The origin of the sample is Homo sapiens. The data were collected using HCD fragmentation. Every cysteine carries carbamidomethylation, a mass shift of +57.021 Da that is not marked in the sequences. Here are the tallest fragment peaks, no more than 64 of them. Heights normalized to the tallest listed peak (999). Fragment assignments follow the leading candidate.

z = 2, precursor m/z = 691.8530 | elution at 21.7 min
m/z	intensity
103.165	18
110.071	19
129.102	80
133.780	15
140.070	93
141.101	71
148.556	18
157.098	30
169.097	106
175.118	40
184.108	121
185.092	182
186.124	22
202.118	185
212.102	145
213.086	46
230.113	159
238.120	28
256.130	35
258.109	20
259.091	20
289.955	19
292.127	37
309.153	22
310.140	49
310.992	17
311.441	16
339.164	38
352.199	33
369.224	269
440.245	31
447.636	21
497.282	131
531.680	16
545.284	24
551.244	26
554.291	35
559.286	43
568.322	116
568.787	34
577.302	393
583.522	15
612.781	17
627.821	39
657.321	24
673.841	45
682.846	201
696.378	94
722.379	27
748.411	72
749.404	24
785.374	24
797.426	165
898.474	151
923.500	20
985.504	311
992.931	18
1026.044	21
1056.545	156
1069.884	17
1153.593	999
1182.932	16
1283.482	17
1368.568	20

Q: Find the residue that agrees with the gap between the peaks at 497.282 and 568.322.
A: The match is alanine (A): gap 71.040, residue mass 71.037.

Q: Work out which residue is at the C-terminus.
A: R = arginine.

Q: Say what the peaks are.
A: 175.118 -> y1 | 369.224 -> y3 | 497.282 -> y5 | 568.322 -> y6 | 696.378 -> y7 | 797.426 -> y8 | 898.474 -> y9 | 985.504 -> y10 | 1056.545 -> y11 | 1153.593 -> y12 | 577.302 -> y12(2+) | 627.821 -> y13(2+) | 230.113 -> b2 | 352.199 -> y3-NH3 | 568.787 -> y12-NH3(2+) | 212.102 -> b2-H2O | 213.086 -> b2-NH3 | 309.153 -> b3-H2O | 310.140 -> b3-NH3 | 202.118 -> a2 | 682.846 -> prec-H2O(2+) | 141.101 -> internal-PA-CO | 169.097 -> internal-PA | 238.120 -> internal-PAS-H2O | 256.130 -> internal-PAS

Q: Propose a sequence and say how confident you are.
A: QTPASTTQAGAPPR [near certain, 99%]

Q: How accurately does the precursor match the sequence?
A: Compared with the calculated m/z (691.8548), the error amounts to -2.6 ppm.